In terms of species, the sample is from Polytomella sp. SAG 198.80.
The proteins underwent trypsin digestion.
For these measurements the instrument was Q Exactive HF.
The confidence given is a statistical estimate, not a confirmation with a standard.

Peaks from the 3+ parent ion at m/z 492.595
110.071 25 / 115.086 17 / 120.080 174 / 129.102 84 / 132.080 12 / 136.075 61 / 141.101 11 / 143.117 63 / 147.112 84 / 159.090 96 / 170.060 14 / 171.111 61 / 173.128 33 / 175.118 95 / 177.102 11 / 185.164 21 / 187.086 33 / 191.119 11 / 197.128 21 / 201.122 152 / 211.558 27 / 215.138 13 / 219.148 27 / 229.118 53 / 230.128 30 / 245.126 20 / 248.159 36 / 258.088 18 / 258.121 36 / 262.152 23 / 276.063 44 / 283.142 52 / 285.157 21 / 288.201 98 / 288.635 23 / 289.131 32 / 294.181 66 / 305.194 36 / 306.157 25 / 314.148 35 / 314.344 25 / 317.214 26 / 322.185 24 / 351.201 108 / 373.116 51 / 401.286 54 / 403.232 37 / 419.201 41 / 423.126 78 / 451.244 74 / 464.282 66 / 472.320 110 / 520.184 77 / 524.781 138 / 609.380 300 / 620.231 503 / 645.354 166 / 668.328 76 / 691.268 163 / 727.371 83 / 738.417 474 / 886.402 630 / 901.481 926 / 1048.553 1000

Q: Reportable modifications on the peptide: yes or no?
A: Nope.

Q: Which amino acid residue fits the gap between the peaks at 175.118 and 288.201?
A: They sit 113.083 apart, and that matches leucine or isoleucine (L/I) (residue mass 113.084).

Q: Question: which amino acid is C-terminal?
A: Arginine, R.

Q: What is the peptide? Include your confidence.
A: VAAWFYEHALLR
How sure: firm

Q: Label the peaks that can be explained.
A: {"imm(H)": 110.071, "imm(F)": 120.080, "imm(Y)": 136.075, "a2": 143.117, "imm(W)": 159.090, "b2": 171.111, "y1": 175.118, "internal AW-CO": 230.128, "internal AW": 258.121, "y2": 288.201, "y5^2+": 305.194, "internal HAL": 322.185, "y3": 401.286, "y7^2+": 451.244, "y4": 472.320, "y8^2+": 524.781, "y5": 609.380, "y6": 738.417, "y7": 901.481, "y8": 1048.553}

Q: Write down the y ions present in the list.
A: y1, y2, y3, y4, y5, y6, y7 and y8.

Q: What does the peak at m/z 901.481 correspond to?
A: m/z 901.481 corresponds to y7, i.e. the last 7 residues (YEHALLR), charge 1+.